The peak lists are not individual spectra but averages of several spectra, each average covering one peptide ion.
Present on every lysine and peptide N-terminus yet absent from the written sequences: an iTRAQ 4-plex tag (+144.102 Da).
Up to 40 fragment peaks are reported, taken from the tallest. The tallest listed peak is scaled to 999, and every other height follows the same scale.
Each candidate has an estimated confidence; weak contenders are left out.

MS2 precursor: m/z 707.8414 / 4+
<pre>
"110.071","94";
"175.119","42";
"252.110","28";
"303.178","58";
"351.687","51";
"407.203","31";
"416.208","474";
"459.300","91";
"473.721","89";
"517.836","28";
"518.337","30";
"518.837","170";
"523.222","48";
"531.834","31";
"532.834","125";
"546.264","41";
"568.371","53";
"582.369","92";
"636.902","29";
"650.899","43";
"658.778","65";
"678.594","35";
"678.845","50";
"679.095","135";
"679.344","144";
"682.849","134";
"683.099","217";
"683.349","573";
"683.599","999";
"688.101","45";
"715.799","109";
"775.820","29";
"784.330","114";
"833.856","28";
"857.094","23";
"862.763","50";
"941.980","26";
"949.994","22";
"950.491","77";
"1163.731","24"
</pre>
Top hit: KKNNFVHNGES(ph)DDERNEAGR
Estimated probability: 99%
PTMs: phosphorylation on S11
Chemical formula: C105[13C]9H183N37[15N]3O42P
Matched intensity: 71%
Peak identities:
y1+ 175.119
y3+ 303.178
y5+ 546.264
y6++ 351.687
y7++ 416.208
y8++ 473.721
b4++ 459.300
b5++ 532.834
b6+ 1163.731
b6++ 582.369
b7++ 650.899
y7-H2O++ 407.203
y12-H3PO4++ 658.778
y13-H3PO4++ 715.799
y14-H3PO4++ 784.330
b13-H3PO4++ 950.491
parent-H3PO4++++ 683.349
internal-HN 252.110
immonium H 110.071
parent-H3PO4++++ isotope 683.599

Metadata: The sample was prepared from Plasmodium falciparum. Fragmented by HCD.